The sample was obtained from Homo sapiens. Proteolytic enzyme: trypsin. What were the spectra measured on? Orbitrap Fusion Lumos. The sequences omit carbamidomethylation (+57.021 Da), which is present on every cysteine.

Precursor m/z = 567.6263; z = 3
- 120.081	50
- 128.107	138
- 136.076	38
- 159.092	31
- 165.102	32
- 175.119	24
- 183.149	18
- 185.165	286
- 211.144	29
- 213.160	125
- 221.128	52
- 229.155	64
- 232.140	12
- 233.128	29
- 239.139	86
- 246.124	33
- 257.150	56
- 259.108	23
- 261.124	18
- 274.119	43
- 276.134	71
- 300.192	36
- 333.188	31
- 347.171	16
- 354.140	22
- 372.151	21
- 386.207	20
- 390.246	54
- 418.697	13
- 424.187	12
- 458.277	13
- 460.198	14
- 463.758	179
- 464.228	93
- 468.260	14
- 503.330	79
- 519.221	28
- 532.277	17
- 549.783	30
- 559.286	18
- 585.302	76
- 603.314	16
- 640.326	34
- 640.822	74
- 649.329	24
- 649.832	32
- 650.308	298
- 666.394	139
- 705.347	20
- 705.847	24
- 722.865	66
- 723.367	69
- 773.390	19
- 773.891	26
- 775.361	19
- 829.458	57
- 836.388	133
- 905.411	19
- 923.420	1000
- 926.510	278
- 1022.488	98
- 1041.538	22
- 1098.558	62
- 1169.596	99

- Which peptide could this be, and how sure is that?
  [Acetyl]-LTFQAGDPYYISKR
Reliability: 85%
Runners-up: -

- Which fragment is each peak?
  120.081 imm. F
128.107 a1
136.076 imm. Y
175.119 y1
229.155 a2
239.139 b2-H2O
257.150 b2
347.171 internal FQA
372.151 internal QAGD
386.207 b3-H2O
390.246 y3
424.187 internal PYY
463.758 y7++
503.330 y4
532.277 b4
549.783 y9++
585.302 y10++
603.314 b5
640.326 y11-H2O++
640.822 y11-NH3++
649.329 y11++
649.832 y11++ M+1
666.394 y5
722.865 y12++
723.367 y12++ M+1
773.390 y13++
773.891 y13++ M+1
775.361 b7
829.458 y6
926.510 y7
1041.538 y8
1098.558 y9
1169.596 y10

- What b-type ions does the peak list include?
  b2, b4, b5 and b7.

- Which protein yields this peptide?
  DNA (cytosine-5)-methyltransferase 3A (DNMT3A, Q9Y6K1), residues 188 to 201.

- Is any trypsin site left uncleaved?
  1 skipped, after K13.

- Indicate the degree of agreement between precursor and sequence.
  The theoretical m/z is 567.6263, which gives an error of +0.1 ppm.